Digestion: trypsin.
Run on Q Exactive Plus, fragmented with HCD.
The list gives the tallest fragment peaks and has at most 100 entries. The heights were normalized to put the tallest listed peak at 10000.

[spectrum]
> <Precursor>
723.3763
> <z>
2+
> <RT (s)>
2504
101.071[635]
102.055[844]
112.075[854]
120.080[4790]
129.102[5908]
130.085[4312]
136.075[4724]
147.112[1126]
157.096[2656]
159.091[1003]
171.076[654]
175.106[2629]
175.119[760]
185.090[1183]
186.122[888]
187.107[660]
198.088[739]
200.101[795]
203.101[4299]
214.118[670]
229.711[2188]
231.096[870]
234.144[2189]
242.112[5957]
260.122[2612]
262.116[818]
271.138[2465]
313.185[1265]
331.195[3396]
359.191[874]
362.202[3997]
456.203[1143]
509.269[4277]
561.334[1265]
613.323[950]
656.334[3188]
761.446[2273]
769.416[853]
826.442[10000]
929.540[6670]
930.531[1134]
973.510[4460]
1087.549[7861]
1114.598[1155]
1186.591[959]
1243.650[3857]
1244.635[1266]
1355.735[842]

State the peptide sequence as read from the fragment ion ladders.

The precursor, m/z 723.3763 with charge state 2+, has neutral mass 1444.738 Da.

The y ions, taken from the C-terminus, build up from water plus a proton (19.018):
y1 147.112: +128.094 = K
y2 234.144: +87.032 = S
y ion 362.202: +128.058 = tentatively Q, or A + G, order unknown
y ion 509.269: +147.067 = F
y ion 656.334: +147.065 = F
y ion 769.416: +113.082 = L/I
y ion 826.442: +57.026 = G
y ion 973.510: +147.068 = F
y ion 1087.549: +114.039 = N
y ion 1243.650: +156.101 = tentatively R, or G + V, order unknown
MH+ minus the last y ion: 202.10 = tentatively A + M, or C + V, or T + T, order unknown

b series, N-terminal residue first, counted from a proton (1.007):
b2 203.101: +202.094 = tentatively A + M, or C + V, or T + T, order unknown
b3 260.122: +57.021 = G
b4 359.191: +99.069 = V

These singly charged ions give only part of the sequence: <gap 202.094>GVNFGLFF<gap 128.058>SK. I and L are not distinguished.

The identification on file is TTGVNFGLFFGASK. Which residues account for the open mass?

- TT: calculated 202.095, observed 202.094
- GA: calculated 128.059, observed 128.058
Its calculated mass is 1444.735 Da, and the precursor gives 1444.738.

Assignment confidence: very high
Peak annotations: 120.08 -> F immonium | 129.10 -> y1-H2O | 130.09 -> y1-NH3 | 147.11 -> y1 | 157.10 -> int GV | 175.11 -> a2 | 185.09 -> b2-H2O | 186.12 -> int VN-CO | 203.10 -> b2 | 214.12 -> int VN | 234.14 -> y2 | 242.11 -> b3-H2O | 260.12 -> b3 | 262.12 -> int NF | 271.14 -> int GVN | 331.20 -> a4 | 359.19 -> b4 | 362.20 -> y4 | 456.20 -> b5-NH3 | 509.27 -> y5 | 613.32 -> y12-H2O++ | 656.33 -> y6 | 769.42 -> y7 | 826.44 -> y8 | 973.51 -> y9 | 1087.55 -> y10 | 1243.65 -> y12